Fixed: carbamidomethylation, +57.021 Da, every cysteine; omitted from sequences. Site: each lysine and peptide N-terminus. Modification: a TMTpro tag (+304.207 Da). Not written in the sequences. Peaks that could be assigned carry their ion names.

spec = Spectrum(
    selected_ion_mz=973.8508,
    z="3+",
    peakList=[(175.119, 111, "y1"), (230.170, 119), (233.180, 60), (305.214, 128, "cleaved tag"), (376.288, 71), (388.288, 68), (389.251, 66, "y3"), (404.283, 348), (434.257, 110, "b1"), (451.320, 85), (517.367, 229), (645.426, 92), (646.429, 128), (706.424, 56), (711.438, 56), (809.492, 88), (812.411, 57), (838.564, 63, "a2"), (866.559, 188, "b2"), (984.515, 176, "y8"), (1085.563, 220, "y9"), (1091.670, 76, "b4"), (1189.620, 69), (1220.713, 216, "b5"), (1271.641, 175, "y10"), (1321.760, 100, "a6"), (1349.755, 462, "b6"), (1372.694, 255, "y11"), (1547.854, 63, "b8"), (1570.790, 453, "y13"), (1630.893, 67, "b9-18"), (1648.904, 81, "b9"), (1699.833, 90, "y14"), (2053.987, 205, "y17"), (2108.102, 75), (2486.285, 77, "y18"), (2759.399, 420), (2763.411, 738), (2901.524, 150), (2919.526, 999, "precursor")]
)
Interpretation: EKPQEEPTTWTGYFVETIR - 0.99
Modifications: only the fixed ones | Molecular formula: C121[13C]14H205N27[15N]4O40 | Protein match: WD repeat domain phosphoinositide-interacting protein 2 (WIPI2, A0A9F2R4B7) | Location: 264-282 | Order not fixed by the main ion series: P3-Q4, P7-T8, G12-E16, T17-I18

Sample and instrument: The analysed material came from Python bivittatus. Recorded for this sample: material: heart ventricle tissue; mixed: pooled feeding timepoints (TMT multiplex). Peptides were produced with trypsin as the protease. Instrument for these spectra: Q Exactive HF-X. Processing: isotope clusters collapsed and converted to charge 1; other peaks left as measured.